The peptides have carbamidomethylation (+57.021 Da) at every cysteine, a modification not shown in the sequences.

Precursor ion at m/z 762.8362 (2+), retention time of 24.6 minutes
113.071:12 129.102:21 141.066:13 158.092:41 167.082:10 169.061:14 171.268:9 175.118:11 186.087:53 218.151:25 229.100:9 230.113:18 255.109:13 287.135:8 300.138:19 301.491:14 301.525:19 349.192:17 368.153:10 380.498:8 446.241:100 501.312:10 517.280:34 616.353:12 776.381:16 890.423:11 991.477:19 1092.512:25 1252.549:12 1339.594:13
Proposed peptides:
  NASCTTNCVAPMAK [99%]
PTMs: only the fixed ones
Calculated monoisotopic mass: 1523.6531 Da
Mass error: +3.1 ppm
Protein: Type I glyceraldehyde-3-phosphate dehydrogenase (gap, A0ABY6I3E6)
Location: 150-163
Organism: Streptomyces peucetius
Residues the ladder does not order: N1-A2, A13-K14
Annotated peaks:
y2 +AK: 218.151
y3 +M: 349.192
y4 +P: 446.241
y5 +A: 517.280
y6 +V: 616.353
y7 +C: 776.381
y8 +N: 890.423
y9 +T: 991.477
y10 +T: 1092.512
y11 +C: 1252.549
y12 +S: 1339.594
b2 +NA: 186.087
y1-H2O: 129.102
b2-NH3: 169.061
b3-H2O: 255.109
a2: 158.092
internal-PM: 229.100
internal-APM: 300.138

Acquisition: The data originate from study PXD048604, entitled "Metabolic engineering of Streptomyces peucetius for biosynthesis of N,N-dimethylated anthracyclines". The sample is from Streptomyces peucetius subsp. caesius. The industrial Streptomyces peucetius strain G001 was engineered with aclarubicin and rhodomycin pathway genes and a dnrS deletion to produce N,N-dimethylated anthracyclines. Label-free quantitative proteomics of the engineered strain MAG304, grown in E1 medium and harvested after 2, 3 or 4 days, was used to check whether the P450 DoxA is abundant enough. Digested with trypsin. Fragment spectra were generated by HCD and measured on Q Exactive HF.